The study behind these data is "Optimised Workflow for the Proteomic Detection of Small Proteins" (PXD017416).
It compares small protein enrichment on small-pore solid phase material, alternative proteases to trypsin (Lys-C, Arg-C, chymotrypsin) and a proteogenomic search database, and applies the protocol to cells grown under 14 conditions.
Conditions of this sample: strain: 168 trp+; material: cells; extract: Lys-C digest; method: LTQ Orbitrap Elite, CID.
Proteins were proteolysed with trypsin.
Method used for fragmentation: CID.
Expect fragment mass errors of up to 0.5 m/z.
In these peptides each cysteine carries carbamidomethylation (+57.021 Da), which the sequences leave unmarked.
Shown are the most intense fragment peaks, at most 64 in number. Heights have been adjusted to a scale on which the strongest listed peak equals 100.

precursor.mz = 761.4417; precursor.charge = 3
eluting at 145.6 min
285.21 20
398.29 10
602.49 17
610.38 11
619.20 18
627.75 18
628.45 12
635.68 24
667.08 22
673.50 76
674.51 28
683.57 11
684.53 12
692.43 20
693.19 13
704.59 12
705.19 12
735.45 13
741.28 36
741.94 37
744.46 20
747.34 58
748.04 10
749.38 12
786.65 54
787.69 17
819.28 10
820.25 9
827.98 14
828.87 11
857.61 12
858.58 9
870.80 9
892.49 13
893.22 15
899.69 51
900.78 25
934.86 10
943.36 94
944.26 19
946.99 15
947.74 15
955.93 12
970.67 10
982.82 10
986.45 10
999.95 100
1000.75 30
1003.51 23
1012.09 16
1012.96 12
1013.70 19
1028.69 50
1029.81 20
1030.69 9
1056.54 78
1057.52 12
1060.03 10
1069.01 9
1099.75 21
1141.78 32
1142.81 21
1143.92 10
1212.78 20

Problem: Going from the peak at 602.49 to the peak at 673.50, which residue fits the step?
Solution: Here the gap is 71.01, a match for alanine (A) with its residue mass of 71.04.

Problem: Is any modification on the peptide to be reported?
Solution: Yep: carbamylation on the N-terminus.

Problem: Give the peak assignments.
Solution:
| m/z | ion |
|---|---|
| 602.49 | y5 |
| 673.50 | y6 +A |
| 786.65 | y7 +I |
| 899.69 | y8 +L |
| 1028.69 | y9 +E |
| 1141.78 | y10 +L |
| 635.68 | y11^2 +K |
| 827.98 | y14^2 +NRD |
| 892.49 | y15^2 +E |
| 943.36 | y16^2 +T |
| 999.95 | y17^2 +L |
| 1056.54 | y18^2 +I |
| 285.21 | b2 +(carb)-QI |
| 398.29 | b3 +L |
| 1013.70 | b8 |
| 692.43 | b11^2 +KLE |
| 955.93 | b16^2 |
| 1012.09 | b17^2 +L |
| 1069.01 | b18^2 +L |
| 610.38 | b5-18 |
| 683.57 | b11-18^2 |
| 674.51 | y6+i |
| 787.69 | y7+i |
| 900.78 | y8+i |
| 1029.81 | y9+i |
| 1142.81 | y10+i |

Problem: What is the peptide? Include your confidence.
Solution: (carb)-QILTENRDKLELIAQTLLK
Conf.: 0.85
Alternatives: anything else - 0.15

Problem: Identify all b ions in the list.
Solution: b2, b3, b8, b11, b16, b17 and b18.